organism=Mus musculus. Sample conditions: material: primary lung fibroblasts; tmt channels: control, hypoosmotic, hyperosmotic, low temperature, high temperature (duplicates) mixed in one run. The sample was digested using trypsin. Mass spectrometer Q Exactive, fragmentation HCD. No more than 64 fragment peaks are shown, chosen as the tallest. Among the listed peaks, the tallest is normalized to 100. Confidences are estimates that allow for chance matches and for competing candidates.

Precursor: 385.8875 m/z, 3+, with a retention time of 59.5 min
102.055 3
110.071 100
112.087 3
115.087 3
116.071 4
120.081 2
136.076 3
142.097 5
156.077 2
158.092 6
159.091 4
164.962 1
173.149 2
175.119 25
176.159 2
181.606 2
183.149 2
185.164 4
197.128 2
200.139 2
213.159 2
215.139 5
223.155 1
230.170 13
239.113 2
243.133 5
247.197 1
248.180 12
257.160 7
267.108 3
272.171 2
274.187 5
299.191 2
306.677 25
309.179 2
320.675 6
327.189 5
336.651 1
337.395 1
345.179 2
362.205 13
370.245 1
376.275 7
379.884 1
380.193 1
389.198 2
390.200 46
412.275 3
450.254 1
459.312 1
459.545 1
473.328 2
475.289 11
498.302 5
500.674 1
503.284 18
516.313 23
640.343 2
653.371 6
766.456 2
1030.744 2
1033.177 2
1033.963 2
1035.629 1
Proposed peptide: (+229.16)-C(+57.02)LHELVR - confident
PTMs: a TMT 6/10/11-plex tag on the N-terminus and carbamidomethylation on C1 | Formula: C47[13C]4H87N14[15N]O13S | Error: -2.3 ppm | Intensity explained: 75% | Bond coverage: 5 of 6 | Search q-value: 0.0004 | From protein: Chitobiosyldiphosphodolichol beta-mannosyltransferase (Alg1, Q921Q3) | Protein's organism: Mus musculus
Peak identities:
175.119: y1
274.187: y2
516.313: y4
653.371: y5
327.189: y5++
766.456: y6
390.200: b1
503.284: b2
640.343: b3
320.675: b3++
158.092: y1-NH3
257.160: y2-NH3
370.245: y3-NH3
498.302: y4-H2O
362.205: a1
475.289: a2
379.884: prec-H2O+++
185.164: LV-CO internal
213.159: LV internal
215.139: EL-CO internal
239.113: HE-CO internal
243.133: EL internal
267.108: HE internal
380.193: LHE internal
102.055: imm. E
110.071: imm. H
112.087: imm. R-NH3
230.170: tag ion